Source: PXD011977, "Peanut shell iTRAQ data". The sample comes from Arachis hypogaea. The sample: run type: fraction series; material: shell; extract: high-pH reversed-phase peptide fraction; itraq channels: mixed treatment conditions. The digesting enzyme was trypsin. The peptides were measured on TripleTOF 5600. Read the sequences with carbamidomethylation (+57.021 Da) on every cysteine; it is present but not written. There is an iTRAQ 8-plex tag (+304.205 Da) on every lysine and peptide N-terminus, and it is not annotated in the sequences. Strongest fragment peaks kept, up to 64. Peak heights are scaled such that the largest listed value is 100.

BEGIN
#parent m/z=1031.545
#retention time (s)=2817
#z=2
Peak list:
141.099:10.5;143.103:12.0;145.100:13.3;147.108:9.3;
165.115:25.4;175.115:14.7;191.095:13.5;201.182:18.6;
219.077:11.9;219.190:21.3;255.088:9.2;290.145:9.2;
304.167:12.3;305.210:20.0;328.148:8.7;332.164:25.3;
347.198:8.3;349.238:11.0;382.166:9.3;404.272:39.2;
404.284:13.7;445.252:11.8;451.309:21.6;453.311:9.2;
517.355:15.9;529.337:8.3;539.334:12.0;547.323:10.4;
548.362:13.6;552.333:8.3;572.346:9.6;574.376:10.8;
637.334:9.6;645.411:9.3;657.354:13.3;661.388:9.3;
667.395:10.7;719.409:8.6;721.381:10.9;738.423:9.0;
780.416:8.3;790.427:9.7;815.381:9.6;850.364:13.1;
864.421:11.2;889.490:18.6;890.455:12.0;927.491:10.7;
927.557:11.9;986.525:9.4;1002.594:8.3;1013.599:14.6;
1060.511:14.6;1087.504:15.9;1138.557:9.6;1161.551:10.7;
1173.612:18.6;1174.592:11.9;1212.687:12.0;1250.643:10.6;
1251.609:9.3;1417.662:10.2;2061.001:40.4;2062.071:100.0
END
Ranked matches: {"VLGAEDLPVFALQDDR": "probable"}
Mods: only the fixed ones; Chemical formula: C85[13C]7H148N23[15N]O29; Calculated mass: 2061.1049 Da; Bonds covered: 7 of 15; Neutral mass: 2061.075 Da; Order not shown by the fragments: L2-G3, E5-D6, P8-V9, F10-D14, D15-R16
Peak annotations:
290.145  y2
864.421  y7
1173.612  y10
404.284  b1
574.376  b3
645.411  b4
889.490  b6
1002.594  b7
305.210  whole tag